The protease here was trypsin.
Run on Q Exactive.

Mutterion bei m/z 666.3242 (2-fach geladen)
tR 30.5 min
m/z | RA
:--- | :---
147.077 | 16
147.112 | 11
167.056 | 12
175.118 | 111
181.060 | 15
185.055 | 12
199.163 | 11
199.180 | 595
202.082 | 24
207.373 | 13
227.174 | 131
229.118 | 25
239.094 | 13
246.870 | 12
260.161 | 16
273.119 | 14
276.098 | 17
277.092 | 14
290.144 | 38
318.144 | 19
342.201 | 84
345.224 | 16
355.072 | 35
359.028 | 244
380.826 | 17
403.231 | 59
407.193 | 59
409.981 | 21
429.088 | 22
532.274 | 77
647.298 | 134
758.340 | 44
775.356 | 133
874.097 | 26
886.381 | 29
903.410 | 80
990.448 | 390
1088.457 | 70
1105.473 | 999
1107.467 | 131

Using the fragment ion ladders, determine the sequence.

Neutral precursor mass: 1330.634 Da, from m/z 666.3242 at charge 2+.

y ladder, starting at 19.018 for water plus a proton, read from the C-terminus:
y1 175.118: +156.100 = R
y2 290.144: +115.026 = D
y3 403.231: +113.087 = L/I
y4 532.274: +129.043 = E
y5 647.298: +115.024 = D
y6 775.356: +128.058 = Q
y7 903.410: +128.054 = Q
y8 990.448: +87.038 = S
y9 1105.473: +115.025 = D
Remaining mass between the last y ion and MH+: 226.17 = a mass that would fit L/I + L/I

b series, read from the N-terminus, starting from a proton (1.007):
b2 227.174: +226.167 = a mass that would fit L/I + L/I
b3 342.201: +115.027 = D

These steps get as far as {226.167}DSQQDELDR, leaving the gaps open. Each L may be isoleucine.

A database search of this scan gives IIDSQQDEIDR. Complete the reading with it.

II accounts for the 226.167 gap (calc. 226.168).
Peptide mass: 1330.636 Da (calculated).

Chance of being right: 99%
Identified fragments: y9+ at 1105.473; a2+ at 199.180; y8+ at 990.448; y5+ at 647.298; y6+ at 775.356; b2+ at 227.174; y1+ at 175.118; b3+ at 342.201; y7+ at 903.410; y4+ at 532.274; y9-NH3+ at 1088.457; y3+ at 403.231; y2+ at 290.144; y7-NH3+ at 886.381; int(ID) at 229.118; y2-NH3+ at 273.119